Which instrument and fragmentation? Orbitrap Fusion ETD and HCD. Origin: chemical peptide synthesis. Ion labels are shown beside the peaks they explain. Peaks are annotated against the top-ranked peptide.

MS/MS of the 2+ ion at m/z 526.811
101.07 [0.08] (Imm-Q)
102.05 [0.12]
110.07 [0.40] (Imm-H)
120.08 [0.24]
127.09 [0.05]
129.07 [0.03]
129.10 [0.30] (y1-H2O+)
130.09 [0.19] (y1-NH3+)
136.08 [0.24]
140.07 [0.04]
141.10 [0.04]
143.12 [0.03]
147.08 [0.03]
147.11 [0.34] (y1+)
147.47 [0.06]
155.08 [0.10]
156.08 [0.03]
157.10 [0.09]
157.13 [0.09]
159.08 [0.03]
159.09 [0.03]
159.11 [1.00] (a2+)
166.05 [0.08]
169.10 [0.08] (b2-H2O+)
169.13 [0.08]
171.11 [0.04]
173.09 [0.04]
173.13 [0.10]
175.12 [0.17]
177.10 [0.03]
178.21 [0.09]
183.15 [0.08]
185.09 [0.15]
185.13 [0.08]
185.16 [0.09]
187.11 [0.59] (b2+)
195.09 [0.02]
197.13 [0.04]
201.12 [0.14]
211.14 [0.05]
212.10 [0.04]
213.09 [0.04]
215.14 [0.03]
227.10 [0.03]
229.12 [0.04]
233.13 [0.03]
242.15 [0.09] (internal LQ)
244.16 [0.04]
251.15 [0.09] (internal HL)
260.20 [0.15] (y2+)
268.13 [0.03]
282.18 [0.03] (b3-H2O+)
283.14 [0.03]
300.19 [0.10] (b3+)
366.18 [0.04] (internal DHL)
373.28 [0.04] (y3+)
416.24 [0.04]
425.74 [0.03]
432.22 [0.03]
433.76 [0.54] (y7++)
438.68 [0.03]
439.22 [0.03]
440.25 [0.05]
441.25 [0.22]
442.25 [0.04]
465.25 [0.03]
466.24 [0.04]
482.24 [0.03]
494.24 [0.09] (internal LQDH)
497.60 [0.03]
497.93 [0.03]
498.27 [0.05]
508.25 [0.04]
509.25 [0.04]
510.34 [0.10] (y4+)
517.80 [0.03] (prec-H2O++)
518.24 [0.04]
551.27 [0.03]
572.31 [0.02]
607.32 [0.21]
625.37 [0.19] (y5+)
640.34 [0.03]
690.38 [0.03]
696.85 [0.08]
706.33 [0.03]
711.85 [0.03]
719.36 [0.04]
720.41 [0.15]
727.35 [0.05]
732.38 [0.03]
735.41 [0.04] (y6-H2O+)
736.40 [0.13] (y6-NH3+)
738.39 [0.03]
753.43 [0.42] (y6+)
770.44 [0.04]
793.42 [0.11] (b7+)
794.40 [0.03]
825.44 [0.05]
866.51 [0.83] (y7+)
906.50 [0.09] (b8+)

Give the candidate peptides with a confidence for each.
SVLQDHLIK (high)

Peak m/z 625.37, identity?
Peak at m/z 625.37, assigned y5+: the last 5 residues (DHLIK), charge 1+.

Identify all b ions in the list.
b2, b3, b7 and b8.